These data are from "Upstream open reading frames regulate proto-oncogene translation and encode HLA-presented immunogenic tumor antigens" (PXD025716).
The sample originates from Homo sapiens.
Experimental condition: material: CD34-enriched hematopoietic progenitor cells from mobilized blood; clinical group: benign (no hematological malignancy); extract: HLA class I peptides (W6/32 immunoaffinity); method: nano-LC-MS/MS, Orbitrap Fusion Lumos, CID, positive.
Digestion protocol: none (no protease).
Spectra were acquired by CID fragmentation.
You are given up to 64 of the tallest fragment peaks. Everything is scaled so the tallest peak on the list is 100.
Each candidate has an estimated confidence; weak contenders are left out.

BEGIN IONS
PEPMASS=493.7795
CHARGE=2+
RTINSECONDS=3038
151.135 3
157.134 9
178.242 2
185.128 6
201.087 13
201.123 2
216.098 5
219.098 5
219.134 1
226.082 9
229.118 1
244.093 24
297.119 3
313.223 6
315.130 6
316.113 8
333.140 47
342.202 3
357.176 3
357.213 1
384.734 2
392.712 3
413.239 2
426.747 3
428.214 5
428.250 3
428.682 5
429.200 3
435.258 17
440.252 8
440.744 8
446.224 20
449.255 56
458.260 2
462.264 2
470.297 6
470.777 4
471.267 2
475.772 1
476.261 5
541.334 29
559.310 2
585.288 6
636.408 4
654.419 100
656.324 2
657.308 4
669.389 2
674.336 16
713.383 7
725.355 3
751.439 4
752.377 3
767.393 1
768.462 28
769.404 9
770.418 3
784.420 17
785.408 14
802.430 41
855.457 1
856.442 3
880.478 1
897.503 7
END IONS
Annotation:
219.098: y2 +EA
333.140: y3 +N
446.224: y4 +I
559.310: y5 +L
674.336: y6 +D
802.430: y7 +K
458.260: y8²⁺ +L
185.128: b2 +AL
313.223: b3 +K
428.250: b4 +D
541.334: b5 +L
654.419: b6 +I
768.462: b7 +N
384.734: b7²⁺
897.503: b8 +E
449.255: b8²⁺
201.087: y2-H2O
315.130: y3-H2O
316.113: y3-NH3
428.214: y4-H2O
429.200: y4-NH3
656.324: y6-H2O
657.308: y6-NH3
784.420: y7-H2O
785.408: y7-NH3
392.712: y7-H2O²⁺
636.408: b6-H2O
751.439: b7-NH3
880.478: b8-NH3
440.252: b8-H2O²⁺
440.744: b8-NH3²⁺
157.134: a2
201.123: internal DL-CO
216.098: internal NE-CO
226.082: internal NE-H2O
229.118: internal DL
244.093: internal NE
342.202: internal DLI
357.176: internal INE
357.213: internal LKD
470.297: internal LKDL
Top candidate: ALKDLINEA - 0.99
Precursor mass error: +0.0 ppm
Share of listed intensity explained: 85%
Cleavages seen: 8 of 8
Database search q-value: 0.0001
Source protein: Proliferating cell nuclear antigen (PCNA, P12004)
Residues: 18-26
Species: Homo sapiens
Residues whose order the peaks leave open: none